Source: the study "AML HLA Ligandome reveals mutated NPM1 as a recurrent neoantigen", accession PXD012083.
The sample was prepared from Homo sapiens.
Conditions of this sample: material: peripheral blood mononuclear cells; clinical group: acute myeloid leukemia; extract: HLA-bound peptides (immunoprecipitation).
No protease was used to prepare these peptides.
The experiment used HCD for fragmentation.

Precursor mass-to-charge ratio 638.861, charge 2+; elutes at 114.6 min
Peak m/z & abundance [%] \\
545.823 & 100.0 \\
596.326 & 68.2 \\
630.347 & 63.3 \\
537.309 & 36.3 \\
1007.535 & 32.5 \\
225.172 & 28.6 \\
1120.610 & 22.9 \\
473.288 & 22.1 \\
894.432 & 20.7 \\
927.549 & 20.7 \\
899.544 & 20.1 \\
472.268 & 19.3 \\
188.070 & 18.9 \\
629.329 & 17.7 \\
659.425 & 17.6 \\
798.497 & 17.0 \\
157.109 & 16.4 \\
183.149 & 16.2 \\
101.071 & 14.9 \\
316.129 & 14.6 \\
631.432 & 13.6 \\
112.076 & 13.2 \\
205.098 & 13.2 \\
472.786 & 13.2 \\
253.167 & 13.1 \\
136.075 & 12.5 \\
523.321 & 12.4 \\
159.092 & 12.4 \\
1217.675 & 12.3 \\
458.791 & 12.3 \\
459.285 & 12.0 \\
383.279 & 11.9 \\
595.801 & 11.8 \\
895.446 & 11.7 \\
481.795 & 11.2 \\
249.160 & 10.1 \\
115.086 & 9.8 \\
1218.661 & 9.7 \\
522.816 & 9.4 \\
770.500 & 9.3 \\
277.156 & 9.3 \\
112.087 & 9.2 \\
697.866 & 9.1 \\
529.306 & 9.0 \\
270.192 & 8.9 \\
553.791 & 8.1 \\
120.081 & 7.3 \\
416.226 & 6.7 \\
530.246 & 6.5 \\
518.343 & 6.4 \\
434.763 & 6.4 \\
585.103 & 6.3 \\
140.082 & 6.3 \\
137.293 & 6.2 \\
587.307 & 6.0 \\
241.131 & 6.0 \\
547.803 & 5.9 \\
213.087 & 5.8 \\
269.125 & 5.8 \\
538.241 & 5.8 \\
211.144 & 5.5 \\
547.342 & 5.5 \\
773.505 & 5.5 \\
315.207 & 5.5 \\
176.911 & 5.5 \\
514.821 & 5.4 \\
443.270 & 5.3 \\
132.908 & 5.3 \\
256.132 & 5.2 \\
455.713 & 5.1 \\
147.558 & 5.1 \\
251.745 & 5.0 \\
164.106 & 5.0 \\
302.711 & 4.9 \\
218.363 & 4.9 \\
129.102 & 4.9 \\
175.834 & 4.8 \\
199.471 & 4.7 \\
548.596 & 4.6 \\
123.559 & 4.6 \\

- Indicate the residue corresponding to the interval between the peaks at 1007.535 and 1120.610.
  A difference of 113.075 is observed; it matches leucine or isoleucine (L/I), residue mass 113.084.

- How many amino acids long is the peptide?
  9 residues long.

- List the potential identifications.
  RIIYIREQW (prob. 99%)

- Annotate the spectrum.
  - 205.098: y1
- 894.432: y6
- 1007.535: y7
- 1120.610: y8
- 270.192: b2
- 383.279: b3
- 659.425: b5
- 472.786: b7^2+
- 316.129: y2-NH3
- 253.167: b2-NH3
- 529.306: b4-NH3
- 798.497: b6-NH3
- 927.549: b7-NH3
- 631.432: a5
- 630.347: prec-NH3^2+
- 101.071: imm Q
- 112.087: imm R-NH3
- 136.075: imm Y
- 159.092: imm W

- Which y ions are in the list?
  y1, y6, y7 and y8.